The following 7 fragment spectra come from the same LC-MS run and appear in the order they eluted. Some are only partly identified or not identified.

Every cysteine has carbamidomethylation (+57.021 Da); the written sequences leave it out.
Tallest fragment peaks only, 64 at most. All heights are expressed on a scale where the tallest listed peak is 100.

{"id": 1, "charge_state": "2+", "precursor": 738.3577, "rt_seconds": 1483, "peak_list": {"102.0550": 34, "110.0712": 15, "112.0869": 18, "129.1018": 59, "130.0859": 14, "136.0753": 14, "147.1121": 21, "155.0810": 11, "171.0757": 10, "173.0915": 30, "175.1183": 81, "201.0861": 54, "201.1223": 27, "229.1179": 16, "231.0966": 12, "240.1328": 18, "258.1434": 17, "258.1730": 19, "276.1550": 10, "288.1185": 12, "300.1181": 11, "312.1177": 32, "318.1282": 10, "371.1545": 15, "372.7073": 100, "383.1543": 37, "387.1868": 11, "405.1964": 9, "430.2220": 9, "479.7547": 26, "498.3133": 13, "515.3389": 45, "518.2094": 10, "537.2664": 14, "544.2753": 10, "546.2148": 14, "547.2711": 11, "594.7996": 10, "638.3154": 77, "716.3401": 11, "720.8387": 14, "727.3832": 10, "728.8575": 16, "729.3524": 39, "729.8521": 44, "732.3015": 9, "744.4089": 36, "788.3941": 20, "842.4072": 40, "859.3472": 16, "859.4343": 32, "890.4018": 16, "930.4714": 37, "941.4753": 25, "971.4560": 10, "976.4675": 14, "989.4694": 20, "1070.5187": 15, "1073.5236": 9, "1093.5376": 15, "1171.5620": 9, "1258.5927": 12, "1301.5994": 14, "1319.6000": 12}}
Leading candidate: AESTEVDNDLARR (0.99)
Modifications: none | Precursor mass error: -0.2 ppm | Explained intensity: 62% | From protein: Annexin (LOC115592787, A0A671XRZ8) | Observed mass: 1474.701 Da | Order not shown by the fragments: A1-E2, N8-D9, L10-R12
Ions assigned: 175.1183 y1, 515.3389 y4, 744.4089 y6, 372.7073 y6++, 859.4343 y7, 430.2220 y7++, 479.7547 y8++, 544.2753 y9++, 594.7996 y10++, 638.3154 y11++, 201.0861 b2, 288.1185 b3, 518.2094 b5, 732.3015 b7, 1301.5994 b12, 498.3133 y4-NH3, 727.3832 y6-NH3, 842.4072 y7-NH3, 941.4753 y8-NH3, 1070.5187 y9-NH3, 1171.5620 y10-NH3, 1258.5927 y11-NH3, 371.1545 b4-H2O, 173.0915 a2, 729.3524 p-H2O++, 201.1223 internal-EV-CO, 229.1179 internal-EV, 231.0966 internal-TE, 300.1181 internal-EST-H2O, 318.1282 internal-EST, 102.0550 Imm-E, 112.0869 Imm-R-NH3, 729.8521 p-H2O++ isotope

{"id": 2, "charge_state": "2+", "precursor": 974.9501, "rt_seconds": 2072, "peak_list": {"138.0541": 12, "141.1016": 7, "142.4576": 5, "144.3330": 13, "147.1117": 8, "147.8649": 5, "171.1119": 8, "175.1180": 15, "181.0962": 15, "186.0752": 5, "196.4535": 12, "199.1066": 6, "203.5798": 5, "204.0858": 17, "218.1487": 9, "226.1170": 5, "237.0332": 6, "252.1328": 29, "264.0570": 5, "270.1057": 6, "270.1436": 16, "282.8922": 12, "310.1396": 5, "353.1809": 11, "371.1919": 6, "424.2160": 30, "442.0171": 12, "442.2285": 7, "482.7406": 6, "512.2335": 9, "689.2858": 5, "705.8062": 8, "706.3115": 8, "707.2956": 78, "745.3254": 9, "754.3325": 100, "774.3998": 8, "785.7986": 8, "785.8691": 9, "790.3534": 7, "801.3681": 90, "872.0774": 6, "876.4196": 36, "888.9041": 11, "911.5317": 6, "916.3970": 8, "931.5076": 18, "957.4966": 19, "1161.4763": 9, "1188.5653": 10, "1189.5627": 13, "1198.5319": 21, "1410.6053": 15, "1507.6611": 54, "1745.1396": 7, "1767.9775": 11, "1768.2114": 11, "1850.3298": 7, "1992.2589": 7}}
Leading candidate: ATPTAPPDGPGADPGAGGDEAK (0.90)
Modifications: none | Precursor mass error: +2.4 ppm | Explained intensity: 54% | From protein: Solute carrier family 12 member 2 (SLC12A2, A0A671XM00) | Observed mass: 1947.886 Da | Order not shown by the fragments: A1-T2, P7-D8, G9-A12, P14-E20
Ions assigned: 147.1117 y1, 218.1487 y2, 801.3681 y9, 916.3970 y10, 1198.5319 y14, 1410.6053 y16, 705.8062 y16++, 1507.6611 y17, 754.3325 y17++, 888.9041 y20++, 270.1436 b3, 371.1919 b4, 442.2285 b5, 745.3254 y17-H2O++, 252.1328 b3-H2O, 353.1809 b4-H2O, 424.2160 b5-H2O, 171.1119 internal-TP-CO, 181.0962 internal-TP-H2O, 199.1066 internal-TP, 226.1170 internal-PGA, 270.1057 internal-PDG, 310.1396 internal-PPD, 706.3115 y16++ isotope

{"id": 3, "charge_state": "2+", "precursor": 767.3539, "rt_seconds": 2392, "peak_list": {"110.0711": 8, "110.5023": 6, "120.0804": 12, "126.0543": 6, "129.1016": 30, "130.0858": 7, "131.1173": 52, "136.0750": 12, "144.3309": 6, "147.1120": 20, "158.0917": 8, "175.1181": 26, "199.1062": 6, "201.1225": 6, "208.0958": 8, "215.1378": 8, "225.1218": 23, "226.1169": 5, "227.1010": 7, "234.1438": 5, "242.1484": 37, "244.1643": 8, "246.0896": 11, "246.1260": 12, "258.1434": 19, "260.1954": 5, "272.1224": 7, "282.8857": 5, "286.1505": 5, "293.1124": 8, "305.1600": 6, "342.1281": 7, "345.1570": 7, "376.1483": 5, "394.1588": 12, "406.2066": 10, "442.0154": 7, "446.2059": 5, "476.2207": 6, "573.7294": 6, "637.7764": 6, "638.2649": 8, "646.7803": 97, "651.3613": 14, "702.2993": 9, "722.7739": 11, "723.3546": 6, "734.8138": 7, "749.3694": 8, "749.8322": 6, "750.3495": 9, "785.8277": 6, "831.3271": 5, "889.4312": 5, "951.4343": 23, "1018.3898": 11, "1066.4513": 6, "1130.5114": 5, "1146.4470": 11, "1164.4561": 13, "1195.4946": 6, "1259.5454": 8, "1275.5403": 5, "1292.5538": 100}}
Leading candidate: LQPEDMREMEQK (0.99)
Modifications: none | Precursor mass error: -2.0 ppm | Explained intensity: 51% | From protein: Dynein light intermediate chain (DYNC1LI2, A0A671TMC1) | Observed mass: 1532.693 Da | Order not shown by the fragments: L1-Q2, M6-Q11
Ions assigned: 147.1120 y1, 951.4343 y7, 476.2207 y7++, 1066.4513 y8, 1195.4946 y9, 1292.5538 y10, 646.7803 y10++, 242.1484 b2, 129.1016 y1-H2O, 130.0858 y1-NH3, 258.1434 y2-NH3, 637.7764 y10-H2O++, 638.2649 y10-NH3++, 702.2993 y11-NH3++, 225.1218 b2-NH3, 199.1062 internal-PE-CO, 226.1169 internal-QP, 227.1010 internal-PE, 286.1505 internal-RE, 342.1281 internal-PED

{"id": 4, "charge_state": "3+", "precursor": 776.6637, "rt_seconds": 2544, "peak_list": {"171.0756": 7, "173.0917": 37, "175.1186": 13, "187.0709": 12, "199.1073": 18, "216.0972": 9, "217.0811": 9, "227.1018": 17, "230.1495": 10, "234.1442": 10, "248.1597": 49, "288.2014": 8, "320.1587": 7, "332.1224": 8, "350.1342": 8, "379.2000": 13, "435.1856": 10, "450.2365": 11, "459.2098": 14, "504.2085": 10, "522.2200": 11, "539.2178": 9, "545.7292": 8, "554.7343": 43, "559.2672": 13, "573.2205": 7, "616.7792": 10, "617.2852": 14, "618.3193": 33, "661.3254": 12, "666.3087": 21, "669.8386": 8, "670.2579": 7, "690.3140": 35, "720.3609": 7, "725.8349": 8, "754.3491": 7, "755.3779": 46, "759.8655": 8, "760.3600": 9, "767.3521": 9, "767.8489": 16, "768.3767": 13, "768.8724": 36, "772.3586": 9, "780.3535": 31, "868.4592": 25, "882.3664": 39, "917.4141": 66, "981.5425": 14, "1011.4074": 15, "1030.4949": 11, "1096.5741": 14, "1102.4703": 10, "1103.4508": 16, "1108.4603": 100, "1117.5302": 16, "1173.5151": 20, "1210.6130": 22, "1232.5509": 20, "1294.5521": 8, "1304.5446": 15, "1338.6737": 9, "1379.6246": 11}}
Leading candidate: ADESTSQDTVSVPESETDSESK (0.90)
Modifications: none | Precursor mass error: -3.4 ppm | Explained intensity: 25% | From protein: non-specific serine/threonine protein kinase (SLK, A0A671WEK7) | Observed mass: 2326.969 Da | Order not shown by the fragments: A1-D2, E3-V10, S11-V12, S15-E20, S21-K22
Ions assigned: 234.1442 y2, 882.3664 y8, 1011.4074 y9, 1108.4603 y10, 554.7343 y10++, 1294.5521 y12, 187.0709 b2, 173.0917 y3-H2O++, 545.7292 y10-H2O++, 1103.4508 b11-H2O
Likely interfering peptide: TAFDSIHNSEAMTK, 2+, precursor 776.36. Ions: 248.1597 y2, 320.1587 b3, 379.2000 y3, 435.1856 b4, 450.2365 y4, 522.2200 b5, 666.3087 y6, 772.3586 b7, 780.3535 y7, 917.4141 y8, 1030.4949 y9, 1102.4703 b10, 1117.5302 y10, 1173.5151 b11, 1232.5509 y11, 1379.6246 y12

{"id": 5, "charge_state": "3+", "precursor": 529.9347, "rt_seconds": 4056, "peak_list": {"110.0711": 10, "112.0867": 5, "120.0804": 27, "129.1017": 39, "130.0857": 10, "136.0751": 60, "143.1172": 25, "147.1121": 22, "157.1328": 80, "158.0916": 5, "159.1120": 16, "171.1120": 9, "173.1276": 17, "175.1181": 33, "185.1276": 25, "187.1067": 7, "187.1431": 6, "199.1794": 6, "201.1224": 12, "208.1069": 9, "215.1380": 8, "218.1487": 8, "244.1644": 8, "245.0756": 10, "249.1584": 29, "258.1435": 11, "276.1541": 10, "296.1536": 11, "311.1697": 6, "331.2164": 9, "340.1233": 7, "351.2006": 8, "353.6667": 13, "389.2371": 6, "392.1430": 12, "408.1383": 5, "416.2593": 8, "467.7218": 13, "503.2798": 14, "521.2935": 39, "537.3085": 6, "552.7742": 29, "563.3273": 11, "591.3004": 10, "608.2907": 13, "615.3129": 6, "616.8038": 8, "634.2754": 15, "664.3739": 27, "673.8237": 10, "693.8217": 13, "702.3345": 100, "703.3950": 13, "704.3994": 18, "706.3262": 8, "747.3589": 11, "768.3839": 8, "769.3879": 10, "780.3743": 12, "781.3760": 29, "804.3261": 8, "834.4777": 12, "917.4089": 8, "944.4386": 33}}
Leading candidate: ALGNQGIIDDMERR (0.99)
Modifications: none | Precursor mass error: -0.8 ppm | Explained intensity: 37% | From protein: UDP-N-acetylhexosamine pyrophosphorylase (UAP1, A0A671W0J6) | Observed mass: 1586.782 Da | Order not shown by the fragments: A1-L2, G6-I7, I8-D9, M11-E12
Ions assigned: 175.1181 y1, 331.2164 y2, 591.3004 y4, 296.1536 y4++, 706.3262 y5, 353.6667 y5++, 467.7218 y7++, 552.7742 y9++, 616.8038 y10++, 673.8237 y11++, 702.3345 y12++, 185.1276 b2, 158.0916 y1-NH3, 804.3261 y6-NH3, 917.4089 y7-NH3, 608.2907 y10-NH3++, 693.8217 y12-NH3++, 157.1328 a2, 112.0867 Imm-R-NH3

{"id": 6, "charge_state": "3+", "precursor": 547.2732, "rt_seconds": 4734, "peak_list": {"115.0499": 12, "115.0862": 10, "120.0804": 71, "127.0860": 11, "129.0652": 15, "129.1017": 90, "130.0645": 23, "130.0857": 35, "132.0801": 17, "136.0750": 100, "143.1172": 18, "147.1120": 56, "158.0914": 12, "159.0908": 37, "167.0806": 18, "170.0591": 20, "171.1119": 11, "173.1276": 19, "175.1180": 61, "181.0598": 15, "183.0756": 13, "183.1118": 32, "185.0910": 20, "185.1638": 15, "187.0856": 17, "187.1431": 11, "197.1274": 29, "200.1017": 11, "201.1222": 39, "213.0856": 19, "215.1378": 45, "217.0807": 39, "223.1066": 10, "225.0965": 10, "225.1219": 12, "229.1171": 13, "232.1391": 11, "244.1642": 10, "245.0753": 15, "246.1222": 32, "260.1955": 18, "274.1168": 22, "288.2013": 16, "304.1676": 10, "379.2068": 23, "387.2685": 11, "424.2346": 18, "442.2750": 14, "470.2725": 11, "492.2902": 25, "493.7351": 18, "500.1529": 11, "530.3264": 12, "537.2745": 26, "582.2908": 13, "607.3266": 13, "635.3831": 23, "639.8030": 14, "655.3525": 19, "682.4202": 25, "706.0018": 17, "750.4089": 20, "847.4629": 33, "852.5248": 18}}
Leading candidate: AQSWAALEELHAEGK (0.50)
Observed mass: 1638.798 Da
Ions assigned: 147.1120 y1, 200.1017 b2, 129.1017 y1-H2O, 130.0857 y1-NH3, 183.0756 b2-NH3, 159.0908 Imm-W

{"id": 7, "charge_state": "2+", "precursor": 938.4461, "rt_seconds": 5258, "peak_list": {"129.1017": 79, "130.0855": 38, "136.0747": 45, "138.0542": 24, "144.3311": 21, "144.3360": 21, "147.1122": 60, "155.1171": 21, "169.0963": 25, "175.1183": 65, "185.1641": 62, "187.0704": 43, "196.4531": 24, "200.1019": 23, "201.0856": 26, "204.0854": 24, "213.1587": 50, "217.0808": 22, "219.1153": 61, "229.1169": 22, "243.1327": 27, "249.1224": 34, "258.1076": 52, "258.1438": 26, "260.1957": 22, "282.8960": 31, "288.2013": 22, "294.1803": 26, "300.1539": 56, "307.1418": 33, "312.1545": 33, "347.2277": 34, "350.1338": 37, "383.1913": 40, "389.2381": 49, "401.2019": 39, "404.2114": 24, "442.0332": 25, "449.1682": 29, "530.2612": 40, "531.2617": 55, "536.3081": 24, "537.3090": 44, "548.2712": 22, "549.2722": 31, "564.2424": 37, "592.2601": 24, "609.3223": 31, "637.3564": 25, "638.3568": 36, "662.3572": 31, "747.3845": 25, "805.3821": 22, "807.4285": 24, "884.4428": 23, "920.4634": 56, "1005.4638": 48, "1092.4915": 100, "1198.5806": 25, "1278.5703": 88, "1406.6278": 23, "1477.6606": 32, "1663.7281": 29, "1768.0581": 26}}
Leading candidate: VIGEAQWSAEQLEQCK (0.99)
Modifications: only the fixed ones | Precursor mass error: -3.0 ppm | Explained intensity: 35% | From protein: Ecm29 proteasome adaptor and scaffold (ECPAS, A0A671YEI5) | Observed mass: 1874.878 Da | Order not shown by the fragments: V1-I2, G3-E4, A9-E10, Q11-L12, E13-Q14
Ions assigned: 147.1122 y1, 307.1418 y2, 564.2424 y4, 805.3821 y6, 1005.4638 y8, 1092.4915 y9, 1278.5703 y10, 1406.6278 y11, 1477.6606 y12, 1663.7281 y14, 213.1587 b2, 129.1017 y1-H2O, 130.0855 y1-NH3, 185.1641 a2, 258.1076 internal-GEA, 300.1539 internal-IGE

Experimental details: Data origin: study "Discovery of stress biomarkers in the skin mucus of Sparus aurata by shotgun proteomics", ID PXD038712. This sample is of Sparus aurata origin. Gilthead seabream were exposed to mild and more intense levels of different stressors (overcrowding, repeated net-handling, hypoxia) in triplicate tanks, with four fish per tank sampled. Skin mucus proteomes were profiled by shotgun proteomics to find minimally invasive stress biomarkers and stress-related pathway changes. Sample details: material: skin mucus; treatment: hypoxia. The proteins were cleaved with trypsin. Source instrument: Q Exactive.